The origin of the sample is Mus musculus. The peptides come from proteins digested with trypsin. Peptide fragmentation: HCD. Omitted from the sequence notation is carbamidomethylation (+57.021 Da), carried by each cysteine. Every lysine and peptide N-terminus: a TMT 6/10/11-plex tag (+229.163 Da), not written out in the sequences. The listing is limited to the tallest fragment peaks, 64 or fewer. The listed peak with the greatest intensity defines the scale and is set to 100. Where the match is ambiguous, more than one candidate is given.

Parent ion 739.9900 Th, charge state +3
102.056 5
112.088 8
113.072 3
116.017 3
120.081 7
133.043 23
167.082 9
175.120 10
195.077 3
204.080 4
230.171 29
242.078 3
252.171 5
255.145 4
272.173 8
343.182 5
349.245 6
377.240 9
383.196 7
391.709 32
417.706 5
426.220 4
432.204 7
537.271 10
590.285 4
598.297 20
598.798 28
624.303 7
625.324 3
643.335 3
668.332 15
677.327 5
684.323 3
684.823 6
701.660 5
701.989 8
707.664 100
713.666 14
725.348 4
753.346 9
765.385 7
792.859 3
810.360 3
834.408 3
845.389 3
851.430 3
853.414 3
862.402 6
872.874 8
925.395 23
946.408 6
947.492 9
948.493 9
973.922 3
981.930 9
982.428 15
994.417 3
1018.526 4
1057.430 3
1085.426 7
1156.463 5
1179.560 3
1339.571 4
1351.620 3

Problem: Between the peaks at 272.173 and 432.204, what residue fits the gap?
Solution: The observed gap, 160.031, agrees with the residue mass of cysteine (C) with carbamidomethylation, 160.031.

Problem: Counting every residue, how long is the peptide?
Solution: The peptide is 16 residues long.

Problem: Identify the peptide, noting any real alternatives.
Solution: {"FCSEGDCAIS(+79.97)PPRCPR": 0.99}

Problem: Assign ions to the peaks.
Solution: 175.120 y1, 272.173 y2, 432.204 y3, 343.182 y5(2+), 391.709 y6(2+), 377.240 b1, 537.271 b2, 624.303 b3, 753.346 b4, 810.360 b5, 925.395 b6, 1085.426 b7, 1156.463 b8, 255.145 y2-NH3, 668.332 y5-NH3, 765.385 y6-NH3, 383.196 y6-NH3(2+), 851.430 y7-H3PO4, 426.220 y7-H3PO4(2+), 598.297 y10-H3PO4(2+), 684.323 y12-H3PO4(2+), 349.245 a1, 725.348 a4, 1057.430 a7, 102.056 imm. E, 112.088 imm. R-NH3, 120.081 imm. F, 133.043 imm. C(cam), 230.171 whole tag, 598.798 y10-H3PO4(2+)+i

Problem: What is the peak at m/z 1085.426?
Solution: The signal at m/z 1085.426 corresponds to b7, namely the first 7 residues (FCSEGDC), charge 1+.